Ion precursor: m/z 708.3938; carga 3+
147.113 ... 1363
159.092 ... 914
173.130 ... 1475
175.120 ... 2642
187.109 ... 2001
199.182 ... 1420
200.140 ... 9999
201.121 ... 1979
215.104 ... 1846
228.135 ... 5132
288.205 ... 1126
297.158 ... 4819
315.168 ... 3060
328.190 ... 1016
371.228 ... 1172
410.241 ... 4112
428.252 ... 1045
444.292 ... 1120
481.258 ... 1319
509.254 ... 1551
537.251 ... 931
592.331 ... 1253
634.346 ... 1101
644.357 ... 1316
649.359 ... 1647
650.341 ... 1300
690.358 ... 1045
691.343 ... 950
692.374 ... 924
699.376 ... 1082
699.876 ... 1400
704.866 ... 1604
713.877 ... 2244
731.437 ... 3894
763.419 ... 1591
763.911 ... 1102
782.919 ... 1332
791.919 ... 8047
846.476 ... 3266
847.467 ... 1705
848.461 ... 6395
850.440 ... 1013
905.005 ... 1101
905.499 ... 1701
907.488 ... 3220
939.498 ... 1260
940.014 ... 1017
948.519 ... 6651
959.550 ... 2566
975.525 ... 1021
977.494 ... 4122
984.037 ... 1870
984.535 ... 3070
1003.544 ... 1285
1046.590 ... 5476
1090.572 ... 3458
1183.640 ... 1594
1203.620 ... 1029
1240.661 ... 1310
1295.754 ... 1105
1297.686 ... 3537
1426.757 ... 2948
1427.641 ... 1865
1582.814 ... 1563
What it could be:
1. (cam)-VASLIGVEGGHSIDSSLGVLR (0.75)
2. something unlisted (0.25)
Explained peaks: 175.120: y_1, 200.140: a_2, 228.135: b_2, 288.205: y_2, 297.158: b_3-H2O, 315.168: b_3, 371.228: int SLIG, 410.241: b_4-H2O, 428.252: b_4, 444.292: y_4, 592.331: y_11++, 649.359: y_13++, 704.866: y_14-H2O++, 713.877: y_14++, 731.437: y_7, 763.419: y_15++, 782.919: y_16-H2O++, 791.919: y_16++, 846.476: y_8, 848.461: y_17++, 905.005: y_18++, 905.499: y_18++ M+1, 939.498: y_19-H2O++, 940.014: y_19-NH3++, 948.519: y_19++, 959.550: y_9, 975.525: y_20-NH3++, 984.037: y_20++, 984.535: y_20++ M+1, 1046.590: y_10, 1183.640: y_11, 1240.661: y_12, 1297.686: y_13, 1426.757: y_14, 1582.814: y_16

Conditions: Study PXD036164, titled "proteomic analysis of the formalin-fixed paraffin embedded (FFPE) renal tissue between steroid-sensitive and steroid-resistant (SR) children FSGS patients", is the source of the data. Organism: Homo sapiens. The sample was digested using trypsin. These are HCD spectra acquired on Q Exactive HF.